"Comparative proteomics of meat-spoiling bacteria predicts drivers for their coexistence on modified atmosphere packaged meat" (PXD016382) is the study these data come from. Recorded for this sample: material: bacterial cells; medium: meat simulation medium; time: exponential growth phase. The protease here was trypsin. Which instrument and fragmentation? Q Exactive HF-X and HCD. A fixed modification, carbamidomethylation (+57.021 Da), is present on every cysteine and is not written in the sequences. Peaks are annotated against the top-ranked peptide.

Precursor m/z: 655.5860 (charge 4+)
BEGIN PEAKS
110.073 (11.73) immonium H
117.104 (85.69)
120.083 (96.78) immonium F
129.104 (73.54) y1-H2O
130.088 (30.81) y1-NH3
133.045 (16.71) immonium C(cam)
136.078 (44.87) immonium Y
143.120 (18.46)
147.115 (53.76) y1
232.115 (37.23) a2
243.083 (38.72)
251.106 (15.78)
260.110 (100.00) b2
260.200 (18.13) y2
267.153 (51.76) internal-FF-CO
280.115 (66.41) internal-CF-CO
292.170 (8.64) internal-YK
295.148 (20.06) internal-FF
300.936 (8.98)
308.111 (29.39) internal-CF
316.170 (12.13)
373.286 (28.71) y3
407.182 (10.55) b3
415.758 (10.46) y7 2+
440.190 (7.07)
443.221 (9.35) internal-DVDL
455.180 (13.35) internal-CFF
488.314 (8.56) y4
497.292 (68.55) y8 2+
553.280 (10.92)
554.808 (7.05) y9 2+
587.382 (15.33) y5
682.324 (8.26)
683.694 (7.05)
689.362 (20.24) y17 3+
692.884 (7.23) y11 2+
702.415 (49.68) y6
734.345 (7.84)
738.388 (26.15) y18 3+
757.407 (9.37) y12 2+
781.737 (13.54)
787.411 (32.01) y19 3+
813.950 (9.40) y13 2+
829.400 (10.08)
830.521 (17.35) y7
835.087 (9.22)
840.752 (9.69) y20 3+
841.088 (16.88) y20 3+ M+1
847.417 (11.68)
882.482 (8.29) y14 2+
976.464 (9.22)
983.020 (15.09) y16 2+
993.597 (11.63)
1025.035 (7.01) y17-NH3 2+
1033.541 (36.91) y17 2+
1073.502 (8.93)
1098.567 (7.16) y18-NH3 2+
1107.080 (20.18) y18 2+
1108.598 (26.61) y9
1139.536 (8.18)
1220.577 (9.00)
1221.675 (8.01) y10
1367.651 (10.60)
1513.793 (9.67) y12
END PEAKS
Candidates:
1. VCFFTSNHIEYIDYKDVDLLK | high
Calculated monoisotopic mass: 2618.2727 Da; Backbone bonds with an ion: 19 of 20; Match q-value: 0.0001; Protein: Small ribosomal subunit protein bS18 (rpsR, A0A1D2JZ32); Protein positions: 14-34; Organism: Brochothrix thermosphacta; Stretches of unproven order: S6-N7